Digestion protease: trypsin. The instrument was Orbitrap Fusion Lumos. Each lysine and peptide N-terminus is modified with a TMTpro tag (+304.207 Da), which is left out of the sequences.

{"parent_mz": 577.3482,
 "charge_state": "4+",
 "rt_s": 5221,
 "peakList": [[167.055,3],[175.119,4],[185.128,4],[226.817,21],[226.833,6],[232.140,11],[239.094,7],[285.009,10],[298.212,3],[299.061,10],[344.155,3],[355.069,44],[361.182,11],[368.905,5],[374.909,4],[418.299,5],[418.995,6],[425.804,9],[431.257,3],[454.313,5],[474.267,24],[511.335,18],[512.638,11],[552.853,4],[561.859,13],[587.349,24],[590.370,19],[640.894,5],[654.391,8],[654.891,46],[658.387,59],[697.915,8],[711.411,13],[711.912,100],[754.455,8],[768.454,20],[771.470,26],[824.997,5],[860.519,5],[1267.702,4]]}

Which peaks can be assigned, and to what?
mz,ion
175.119,y1
232.140,y2
361.182,y3
474.267,y4
587.349,y5
658.387,y6
771.470,y7
418.299,b1
425.804,b2^2+
454.313,b3^2+
511.335,b4^2+
561.859,b5^2+
590.370,b6^2+
654.891,b7^2+
711.912,b8^2+
768.454,b9^2+
824.997,b10^2+
860.519,b11^2+
344.155,y3-NH3
1267.702,y12-H2O
552.853,b5-H2O^2+
185.128,internal-LA
298.212,internal-LLA

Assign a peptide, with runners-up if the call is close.
LKGNTGENLLALLEGR (confidence 99%)